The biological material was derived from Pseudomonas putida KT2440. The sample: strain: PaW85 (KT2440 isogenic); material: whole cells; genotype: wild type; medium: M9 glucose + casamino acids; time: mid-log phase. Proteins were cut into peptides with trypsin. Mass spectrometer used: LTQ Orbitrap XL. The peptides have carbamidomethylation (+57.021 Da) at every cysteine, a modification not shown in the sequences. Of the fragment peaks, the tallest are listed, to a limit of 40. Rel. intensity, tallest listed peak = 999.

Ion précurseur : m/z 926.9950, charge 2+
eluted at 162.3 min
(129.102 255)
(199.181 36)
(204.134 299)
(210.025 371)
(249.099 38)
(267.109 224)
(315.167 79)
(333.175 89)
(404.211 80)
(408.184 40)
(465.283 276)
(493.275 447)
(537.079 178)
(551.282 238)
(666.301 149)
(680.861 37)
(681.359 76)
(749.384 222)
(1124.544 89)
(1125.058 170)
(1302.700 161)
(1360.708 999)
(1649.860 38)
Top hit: LIEHPGSLQVIDFAEGK 0.90
Modified residues: none | Theoretical neutral mass: 1851.9731 Da | Error: +1.3 ppm | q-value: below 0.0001 | Protein: Trk system potassium uptake protein TrkA (trkA, Q88RR4) | Taxon: Pseudomonas putida | Neutral mass: 1851.975 Da
Fragment assignments:
y1-18: 129.102
a2: 199.181
y2: 204.134
int(EH-18): 249.099
int(EH): 267.109
y3-18: 315.167
y3: 333.175
y4: 404.211
a4: 465.283
b4: 493.275
y5: 551.282
y6: 666.301
y13^2+: 680.861
y14^2+: 749.384
b12: 1302.700
y13: 1360.708
b15: 1649.860